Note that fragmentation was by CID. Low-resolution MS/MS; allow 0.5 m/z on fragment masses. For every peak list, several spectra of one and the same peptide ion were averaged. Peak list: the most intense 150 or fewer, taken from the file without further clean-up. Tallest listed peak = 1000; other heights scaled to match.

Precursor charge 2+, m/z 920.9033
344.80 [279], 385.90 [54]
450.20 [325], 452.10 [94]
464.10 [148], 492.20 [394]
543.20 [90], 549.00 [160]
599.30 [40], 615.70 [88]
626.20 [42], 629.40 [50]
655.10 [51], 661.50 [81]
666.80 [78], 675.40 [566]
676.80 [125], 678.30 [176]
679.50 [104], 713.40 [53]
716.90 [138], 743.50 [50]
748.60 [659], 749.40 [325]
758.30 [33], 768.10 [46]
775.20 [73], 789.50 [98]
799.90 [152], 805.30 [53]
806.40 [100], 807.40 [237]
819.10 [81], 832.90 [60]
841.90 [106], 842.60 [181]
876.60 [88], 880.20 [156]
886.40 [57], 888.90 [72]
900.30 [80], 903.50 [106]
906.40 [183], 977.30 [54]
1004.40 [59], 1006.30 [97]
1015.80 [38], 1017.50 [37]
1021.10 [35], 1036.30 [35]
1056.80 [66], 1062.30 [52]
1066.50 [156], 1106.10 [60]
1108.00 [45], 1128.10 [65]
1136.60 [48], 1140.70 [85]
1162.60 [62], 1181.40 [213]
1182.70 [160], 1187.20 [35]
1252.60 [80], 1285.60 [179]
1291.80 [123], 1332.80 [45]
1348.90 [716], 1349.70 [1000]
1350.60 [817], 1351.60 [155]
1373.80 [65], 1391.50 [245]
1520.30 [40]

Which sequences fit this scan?
TGWFPADC(+57.02)VEEVQM(+15.99)R
P(correct): 0.99

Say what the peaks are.
450.20 y3 | 678.30 y5 | 807.40 y6 | 906.40 y7 | 1066.50 y8 | 1181.40 y9 | 1252.60 y10 | 1349.70 y11 | 675.40 y11 2+ | 748.60 y12 2+ | 841.90 y13 2+ | 492.20 b4 | 775.20 b7 | 1391.50 b12 | 464.10 a4 | 1350.60 y11 isotope

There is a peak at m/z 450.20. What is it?
That's y3 at m/z 450.20, in other words the last 3 residues (QMR), charge 1+.

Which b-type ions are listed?
b4, b7 and b12.

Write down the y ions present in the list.
y3, y5, y6, y7, y8, y9, y10, y11, y12 and y13.